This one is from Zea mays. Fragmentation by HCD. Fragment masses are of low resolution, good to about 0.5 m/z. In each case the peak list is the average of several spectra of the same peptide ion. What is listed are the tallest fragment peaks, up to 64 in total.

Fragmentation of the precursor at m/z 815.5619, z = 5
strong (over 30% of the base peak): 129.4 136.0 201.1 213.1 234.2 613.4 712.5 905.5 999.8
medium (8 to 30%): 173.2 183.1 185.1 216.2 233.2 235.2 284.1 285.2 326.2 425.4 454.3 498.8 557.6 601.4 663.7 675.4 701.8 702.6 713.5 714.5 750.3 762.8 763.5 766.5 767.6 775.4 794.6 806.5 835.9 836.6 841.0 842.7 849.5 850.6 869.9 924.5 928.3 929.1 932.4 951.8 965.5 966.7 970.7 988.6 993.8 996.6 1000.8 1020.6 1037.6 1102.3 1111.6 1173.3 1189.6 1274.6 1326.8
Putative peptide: EAYPDIQ(deam)M(ox)ISNC(cam)DGSSRPLDHPADLYDFHVYTDSK
Match probability: 55%
Lower-ranked matches: EAYPDIQM(ox)ISN(deam)C(cam)DGSSRPLDHPADLYDFHVYTDSK - 35%
Annotated peaks (top candidate):
y2: 234.2
y5: 613.4
y6: 712.5
y7: 849.5
y7²⁺: 425.4
y8: 996.6
y9: 1111.6
y10: 1274.6
y26³⁺: 999.8
y27³⁺: 1037.6
b2: 201.1
b8: 965.5
a2: 173.2
imm Y: 136.0
y6 M+1: 713.5